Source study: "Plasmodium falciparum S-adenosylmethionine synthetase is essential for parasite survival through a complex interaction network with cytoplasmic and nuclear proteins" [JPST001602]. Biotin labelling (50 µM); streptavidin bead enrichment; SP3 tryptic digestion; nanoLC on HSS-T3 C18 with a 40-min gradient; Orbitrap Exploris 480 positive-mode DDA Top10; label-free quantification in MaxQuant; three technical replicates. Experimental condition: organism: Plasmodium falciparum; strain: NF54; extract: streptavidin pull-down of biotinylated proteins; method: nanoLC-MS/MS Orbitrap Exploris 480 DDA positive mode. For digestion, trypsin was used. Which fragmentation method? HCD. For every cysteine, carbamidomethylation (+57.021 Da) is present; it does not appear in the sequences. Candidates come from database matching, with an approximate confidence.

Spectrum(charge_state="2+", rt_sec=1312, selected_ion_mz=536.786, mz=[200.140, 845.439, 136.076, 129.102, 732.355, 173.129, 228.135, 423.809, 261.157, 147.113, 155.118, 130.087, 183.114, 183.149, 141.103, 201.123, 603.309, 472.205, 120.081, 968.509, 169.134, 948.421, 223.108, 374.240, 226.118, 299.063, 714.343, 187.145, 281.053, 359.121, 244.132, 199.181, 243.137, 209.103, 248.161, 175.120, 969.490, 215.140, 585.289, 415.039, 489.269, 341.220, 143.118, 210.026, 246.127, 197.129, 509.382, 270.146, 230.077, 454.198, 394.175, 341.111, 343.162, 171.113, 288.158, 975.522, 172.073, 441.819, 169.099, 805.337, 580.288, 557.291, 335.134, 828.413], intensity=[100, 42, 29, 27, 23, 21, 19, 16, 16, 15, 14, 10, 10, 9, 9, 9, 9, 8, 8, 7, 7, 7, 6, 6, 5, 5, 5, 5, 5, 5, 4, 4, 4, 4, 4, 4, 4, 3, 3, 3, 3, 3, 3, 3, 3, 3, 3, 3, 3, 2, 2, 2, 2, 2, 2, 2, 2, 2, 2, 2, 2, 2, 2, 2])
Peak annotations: y1 +K (147.11), y2 +N (261.16), y3 +L (374.24), y4 +D (489.27), y5 +N (603.31), y6 +E (732.36), y7 +I (845.44), b2 +NI (228.14), b3 +I (341.22), y1-H2O (129.10), y1-NH3 (130.09), y2-NH3 (244.13), y6-H2O (714.34), y7-NH3 (828.41), a2 (200.14), internal ND (230.08), internal END-H2O (341.11), internal NDL (343.16), internal END (359.12), internal IEND (472.21)
Candidate peptides:
1) NIIENDLNK - very high
Formula: C45H77N13O17 | Bonds covered: 7 of 8 | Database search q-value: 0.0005 | Residues the ladder does not order: N1-I2